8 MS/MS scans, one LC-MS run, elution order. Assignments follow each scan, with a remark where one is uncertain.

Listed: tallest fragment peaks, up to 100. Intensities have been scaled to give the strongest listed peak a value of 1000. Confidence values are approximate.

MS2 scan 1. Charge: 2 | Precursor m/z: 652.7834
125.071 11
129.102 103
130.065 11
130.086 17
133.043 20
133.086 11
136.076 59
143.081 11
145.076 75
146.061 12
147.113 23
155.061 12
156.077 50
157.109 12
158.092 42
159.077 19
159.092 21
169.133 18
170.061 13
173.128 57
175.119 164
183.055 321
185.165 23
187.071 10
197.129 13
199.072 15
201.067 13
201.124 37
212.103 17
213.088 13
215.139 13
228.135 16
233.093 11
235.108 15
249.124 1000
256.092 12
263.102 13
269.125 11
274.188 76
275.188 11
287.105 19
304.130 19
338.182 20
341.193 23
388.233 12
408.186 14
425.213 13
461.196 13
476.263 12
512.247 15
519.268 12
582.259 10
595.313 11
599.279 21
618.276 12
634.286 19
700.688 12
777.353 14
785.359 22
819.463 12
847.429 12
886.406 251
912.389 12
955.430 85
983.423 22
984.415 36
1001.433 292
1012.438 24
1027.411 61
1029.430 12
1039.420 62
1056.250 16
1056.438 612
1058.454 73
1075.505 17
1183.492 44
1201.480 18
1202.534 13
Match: none found

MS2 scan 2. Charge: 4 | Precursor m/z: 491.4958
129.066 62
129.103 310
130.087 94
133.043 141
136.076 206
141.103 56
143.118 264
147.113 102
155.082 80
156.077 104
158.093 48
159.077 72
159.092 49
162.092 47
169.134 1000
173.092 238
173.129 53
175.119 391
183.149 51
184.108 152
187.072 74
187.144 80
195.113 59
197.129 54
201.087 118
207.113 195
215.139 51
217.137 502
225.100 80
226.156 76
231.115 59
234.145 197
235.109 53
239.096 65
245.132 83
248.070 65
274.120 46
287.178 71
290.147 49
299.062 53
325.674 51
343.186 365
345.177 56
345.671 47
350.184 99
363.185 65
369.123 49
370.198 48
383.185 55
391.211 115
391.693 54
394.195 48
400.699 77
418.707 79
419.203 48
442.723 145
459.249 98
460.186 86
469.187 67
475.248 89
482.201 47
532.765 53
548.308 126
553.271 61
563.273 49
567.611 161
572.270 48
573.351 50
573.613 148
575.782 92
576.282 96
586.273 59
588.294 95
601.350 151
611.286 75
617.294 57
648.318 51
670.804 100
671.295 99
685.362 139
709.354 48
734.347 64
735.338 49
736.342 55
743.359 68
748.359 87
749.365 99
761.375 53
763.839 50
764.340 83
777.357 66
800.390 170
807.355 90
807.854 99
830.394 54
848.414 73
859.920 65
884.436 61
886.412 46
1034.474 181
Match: LMSFRPIC[+57.0215]SANHK[+58.0055]ESK
Match confidence: 40%
Explained peaks:
129.103 y1-H2O
130.087 y1-NH3
133.043 C(cam) immonium
147.113 y1
173.092 y3-H2O²⁺
217.137 a2
234.145 y2
245.132 b2
345.177 y3-H2O
363.185 y3
391.693 y6-H2O²⁺
400.699 y6²⁺
573.613 y14³⁺
617.294 y15³⁺
734.347 y12-NH3²⁺
800.390 y6
859.920 y14²⁺

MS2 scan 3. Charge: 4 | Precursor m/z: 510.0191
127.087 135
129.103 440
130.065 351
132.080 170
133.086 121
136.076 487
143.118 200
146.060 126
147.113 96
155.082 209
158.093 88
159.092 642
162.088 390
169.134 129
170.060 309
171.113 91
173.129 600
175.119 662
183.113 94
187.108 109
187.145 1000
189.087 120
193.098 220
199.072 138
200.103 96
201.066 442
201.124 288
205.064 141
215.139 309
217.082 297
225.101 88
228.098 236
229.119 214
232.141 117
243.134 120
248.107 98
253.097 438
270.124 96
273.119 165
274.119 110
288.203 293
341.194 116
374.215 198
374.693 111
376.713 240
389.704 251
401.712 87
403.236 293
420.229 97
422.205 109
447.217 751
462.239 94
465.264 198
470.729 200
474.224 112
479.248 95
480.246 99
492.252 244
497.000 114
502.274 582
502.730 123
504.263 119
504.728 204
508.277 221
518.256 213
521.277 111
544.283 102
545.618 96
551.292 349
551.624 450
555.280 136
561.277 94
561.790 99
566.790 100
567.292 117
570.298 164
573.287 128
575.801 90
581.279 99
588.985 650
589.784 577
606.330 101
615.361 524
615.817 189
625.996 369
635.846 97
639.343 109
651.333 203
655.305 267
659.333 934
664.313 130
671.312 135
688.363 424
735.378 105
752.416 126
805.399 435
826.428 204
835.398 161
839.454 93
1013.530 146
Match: [+57.0215]-SQLEEGREVLSHLQAQR
Match confidence: 70%
Explained peaks:
158.093 y1-NH3
175.119 y1
273.119 b2
374.215 y3
376.713 y6²⁺
420.229 y7²⁺
465.264 y12³⁺
502.274 y4
508.277 y13³⁺
551.292 y14³⁺
551.624 y14³⁺ isotope
555.280 b14³⁺
588.985 y15³⁺
615.361 y5
735.378 y6-NH3
752.416 y6
826.428 y14²⁺
839.454 y7

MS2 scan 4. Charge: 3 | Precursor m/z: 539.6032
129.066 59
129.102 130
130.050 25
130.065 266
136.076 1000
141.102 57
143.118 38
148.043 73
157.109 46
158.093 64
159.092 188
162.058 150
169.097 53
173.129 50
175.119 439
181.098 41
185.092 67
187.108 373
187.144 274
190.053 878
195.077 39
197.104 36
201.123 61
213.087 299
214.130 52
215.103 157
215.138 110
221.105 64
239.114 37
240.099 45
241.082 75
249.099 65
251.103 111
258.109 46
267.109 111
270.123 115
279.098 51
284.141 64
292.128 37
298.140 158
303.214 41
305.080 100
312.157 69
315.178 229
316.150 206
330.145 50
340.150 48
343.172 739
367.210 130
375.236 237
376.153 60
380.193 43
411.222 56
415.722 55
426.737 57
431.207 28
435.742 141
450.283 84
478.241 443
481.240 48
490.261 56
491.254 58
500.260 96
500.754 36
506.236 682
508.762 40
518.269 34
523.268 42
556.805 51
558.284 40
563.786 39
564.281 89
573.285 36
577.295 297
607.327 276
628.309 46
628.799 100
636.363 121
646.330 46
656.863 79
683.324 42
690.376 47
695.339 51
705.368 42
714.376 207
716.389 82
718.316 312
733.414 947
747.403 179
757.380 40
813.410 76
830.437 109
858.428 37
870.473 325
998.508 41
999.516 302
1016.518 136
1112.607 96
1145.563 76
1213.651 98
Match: unassigned

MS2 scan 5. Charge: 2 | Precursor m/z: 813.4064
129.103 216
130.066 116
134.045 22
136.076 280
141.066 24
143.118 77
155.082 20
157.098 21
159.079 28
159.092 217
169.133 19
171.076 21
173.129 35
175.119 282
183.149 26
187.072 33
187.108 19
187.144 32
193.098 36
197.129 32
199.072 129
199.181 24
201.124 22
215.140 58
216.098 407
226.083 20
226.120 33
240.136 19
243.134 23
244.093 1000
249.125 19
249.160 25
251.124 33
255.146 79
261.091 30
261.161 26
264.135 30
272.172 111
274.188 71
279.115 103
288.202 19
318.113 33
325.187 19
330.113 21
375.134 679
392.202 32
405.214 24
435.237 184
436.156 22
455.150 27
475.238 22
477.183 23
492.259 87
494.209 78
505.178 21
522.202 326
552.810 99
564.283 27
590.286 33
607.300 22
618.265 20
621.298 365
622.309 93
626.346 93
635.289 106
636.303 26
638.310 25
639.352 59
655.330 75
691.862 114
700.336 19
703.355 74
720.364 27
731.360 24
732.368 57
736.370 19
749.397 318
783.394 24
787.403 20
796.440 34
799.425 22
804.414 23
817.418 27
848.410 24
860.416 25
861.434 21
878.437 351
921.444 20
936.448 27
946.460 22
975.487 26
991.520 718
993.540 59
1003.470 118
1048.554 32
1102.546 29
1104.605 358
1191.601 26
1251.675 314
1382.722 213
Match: [+57.0215]-GEMFILEKGEYPR
Match confidence: 55%
Close rivals: GE[+57.0215]MFILEKGEYPR, probability 15%
Explained peaks (top candidate):
136.076 Y immonium
175.119 y1
187.072 int GE
215.140 int LE-CO
216.098 a2
226.083 b2-H2O
243.134 int LE
244.093 b2
251.124 int MF-CO
255.146 y2-NH3
261.091 int EM
261.161 int FI
272.172 y2
279.115 int MF
375.134 b3
392.202 int MFI
435.237 y3
494.209 a4
522.202 b4
552.810 y9²⁺
564.283 y4
621.298 y5
626.346 y10²⁺
635.289 b5
691.862 y11²⁺
732.368 y6-NH3
749.397 y6
878.437 y7
991.520 y8
1104.605 y9
1251.675 y10
1382.722 y11

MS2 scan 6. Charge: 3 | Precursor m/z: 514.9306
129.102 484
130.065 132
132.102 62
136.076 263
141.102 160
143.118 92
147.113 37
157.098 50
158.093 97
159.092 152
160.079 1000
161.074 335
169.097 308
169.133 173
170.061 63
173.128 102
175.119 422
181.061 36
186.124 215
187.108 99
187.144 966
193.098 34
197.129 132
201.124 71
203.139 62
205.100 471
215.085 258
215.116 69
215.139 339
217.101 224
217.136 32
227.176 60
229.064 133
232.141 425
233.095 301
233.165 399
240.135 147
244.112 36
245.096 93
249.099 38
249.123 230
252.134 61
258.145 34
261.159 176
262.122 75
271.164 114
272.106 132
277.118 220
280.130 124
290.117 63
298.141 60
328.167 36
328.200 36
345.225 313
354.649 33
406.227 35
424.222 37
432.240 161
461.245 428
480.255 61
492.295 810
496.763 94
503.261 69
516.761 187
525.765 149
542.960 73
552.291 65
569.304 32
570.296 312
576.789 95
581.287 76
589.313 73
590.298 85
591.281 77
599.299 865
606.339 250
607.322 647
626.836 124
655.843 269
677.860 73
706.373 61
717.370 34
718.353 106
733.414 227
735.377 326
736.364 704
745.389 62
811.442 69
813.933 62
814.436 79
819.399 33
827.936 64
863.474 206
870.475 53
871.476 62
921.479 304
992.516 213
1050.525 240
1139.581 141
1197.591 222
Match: MTIFEK[+58.0055]ENFIGR
Match confidence: 70%
Explained peaks:
158.093 y1-NH3
175.119 y1
205.100 a2
215.085 b2-H2O
215.116 y2-NH3
232.141 y2
233.095 b2
328.167 b3-H2O
328.200 y3-NH3
345.225 y3
461.245 y7²⁺
492.295 y4
516.761 y8-H2O²⁺
525.765 y8²⁺
589.313 y5-NH3
590.298 y9-H2O²⁺
599.299 y9²⁺
606.339 y5
655.843 y10²⁺
717.370 y6-H2O
718.353 y6-NH3
735.377 y6
921.479 y7
1050.525 y8
1197.591 y9

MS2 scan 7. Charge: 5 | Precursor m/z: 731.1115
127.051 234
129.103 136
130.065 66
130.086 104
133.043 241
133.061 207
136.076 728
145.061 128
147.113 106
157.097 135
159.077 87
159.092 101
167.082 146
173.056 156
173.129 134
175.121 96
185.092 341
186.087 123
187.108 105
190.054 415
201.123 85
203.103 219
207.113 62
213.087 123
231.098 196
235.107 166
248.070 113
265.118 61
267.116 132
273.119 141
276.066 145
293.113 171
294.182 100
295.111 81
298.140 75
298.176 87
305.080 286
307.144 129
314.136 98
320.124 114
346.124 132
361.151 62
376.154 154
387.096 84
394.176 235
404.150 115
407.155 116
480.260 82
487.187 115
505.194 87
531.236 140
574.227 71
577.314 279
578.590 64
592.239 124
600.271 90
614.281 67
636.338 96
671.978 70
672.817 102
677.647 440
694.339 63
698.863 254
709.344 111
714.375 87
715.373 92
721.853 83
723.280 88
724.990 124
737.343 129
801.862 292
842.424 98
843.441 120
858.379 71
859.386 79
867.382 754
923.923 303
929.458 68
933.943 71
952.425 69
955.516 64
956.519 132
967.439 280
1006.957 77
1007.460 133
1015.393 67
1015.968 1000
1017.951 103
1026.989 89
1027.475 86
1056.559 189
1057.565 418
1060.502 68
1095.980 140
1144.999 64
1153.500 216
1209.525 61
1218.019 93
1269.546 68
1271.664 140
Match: GDFSGQMYETTEDC[+57.0215]PSIMEQ[+0.9840]FHMREIHSC[+57.0215]K
Match confidence: 98%
Cleavages seen: 22 of 29
Protein match: Gamma-crystallin S (CRYGS, P22914)
Taxon: Homo sapiens
Explained peaks:
129.103 y1-H2O
130.086 y1-NH3
133.043 C(cam) immonium
136.076 Y immonium
145.061 a2
147.113 y1
157.097 int PS-CO
167.082 int PS-H2O
173.056 b2
173.129 int SI-CO
185.092 int PS
186.087 int GQ
201.123 int SI
203.103 int TT
207.113 int FS-CO
213.087 int ET-H2O
231.098 int ET
235.107 int FS
248.070 int SC[+57.0215]
265.118 int YE-CO
267.116 int MY-CO
273.119 int SGQ
276.066 int DC[+57.0215]
293.113 int YE
295.111 int MY
298.176 int PSI
307.144 y2
320.124 b3
346.124 int TED
394.176 y3
407.155 b4
531.236 y4
574.227 b6-H2O
578.590 y13³⁺
592.239 b6
672.817 y10²⁺
677.647 y16³⁺
723.280 b7
737.343 y11²⁺
801.862 y12²⁺
858.379 y13-H2O²⁺
867.382 y13²⁺
923.923 y14²⁺
929.458 y7
967.439 y15²⁺
1006.957 y16-H2O²⁺
1007.460 y16-NH3²⁺
1015.393 b9
1015.968 y16²⁺
1060.502 y8
1095.980 y17²⁺
1153.500 y18²⁺
1218.019 y19²⁺

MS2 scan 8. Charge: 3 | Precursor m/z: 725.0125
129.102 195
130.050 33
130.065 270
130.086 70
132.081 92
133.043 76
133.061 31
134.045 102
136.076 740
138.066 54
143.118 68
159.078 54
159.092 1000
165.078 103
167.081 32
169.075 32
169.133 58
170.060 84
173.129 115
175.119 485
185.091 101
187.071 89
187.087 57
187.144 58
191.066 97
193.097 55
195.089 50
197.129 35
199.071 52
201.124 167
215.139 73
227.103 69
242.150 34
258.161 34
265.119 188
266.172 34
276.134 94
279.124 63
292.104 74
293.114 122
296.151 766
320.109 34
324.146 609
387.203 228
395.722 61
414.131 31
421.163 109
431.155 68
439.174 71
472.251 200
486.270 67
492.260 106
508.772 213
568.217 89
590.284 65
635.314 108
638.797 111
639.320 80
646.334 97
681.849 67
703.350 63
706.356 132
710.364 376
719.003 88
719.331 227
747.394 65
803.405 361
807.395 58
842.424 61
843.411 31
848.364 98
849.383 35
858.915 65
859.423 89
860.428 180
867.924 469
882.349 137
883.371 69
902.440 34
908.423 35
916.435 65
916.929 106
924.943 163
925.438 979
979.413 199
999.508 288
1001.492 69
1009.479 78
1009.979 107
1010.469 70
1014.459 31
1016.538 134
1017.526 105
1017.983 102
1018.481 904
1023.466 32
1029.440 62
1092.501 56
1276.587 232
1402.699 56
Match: HWN[+0.9840]EWGAFQPQ[+0.9840]MQSLRR
Match confidence: 75%
Close rivals: HWN[+0.9840]EWGAFQPQMQ[+0.9840]SLRR, probability 25%
Protein match: Beta-crystallin B1 (CRYBB1, P53674)
Taxon: Homo sapiens
Explained peaks (top candidate):
159.092 W immonium
173.129 int SL-CO
175.119 y1
201.124 int SL
227.103 int PQ[+0.9840]
266.172 y4²⁺
276.134 int FQ
296.151 a2
324.146 b2
395.722 y6²⁺
421.163 b3-H2O
431.155 int WN[+0.9840]E
439.174 b3
508.772 y8²⁺
568.217 b4
646.334 y10²⁺
681.849 y11²⁺
710.364 y12²⁺
719.003 precursor-H2O³⁺
719.331 precursor-NH3³⁺
803.405 y13²⁺
858.915 y14-H2O²⁺
859.423 y14-H2O²⁺ isotope
867.924 y14²⁺
882.349 b7
916.435 y15-H2O²⁺
916.929 y15-NH3²⁺
925.438 y15²⁺
999.508 y8-NH3
1009.479 y16-H2O²⁺
1009.979 y16-H2O²⁺ isotope
1016.538 y8
1018.481 y16²⁺
1402.699 y12-NH3

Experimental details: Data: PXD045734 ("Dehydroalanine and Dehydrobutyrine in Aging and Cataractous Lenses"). Source species: Homo sapiens. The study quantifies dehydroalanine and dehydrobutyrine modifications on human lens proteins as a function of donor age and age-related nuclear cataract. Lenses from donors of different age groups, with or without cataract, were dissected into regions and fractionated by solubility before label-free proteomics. Recorded for this sample: material: lens fiber cells; extract: urea-insoluble fraction; lens region: inner nucleus. The peptides come from proteins digested with trypsin. Acquired on Q Exactive with HCD.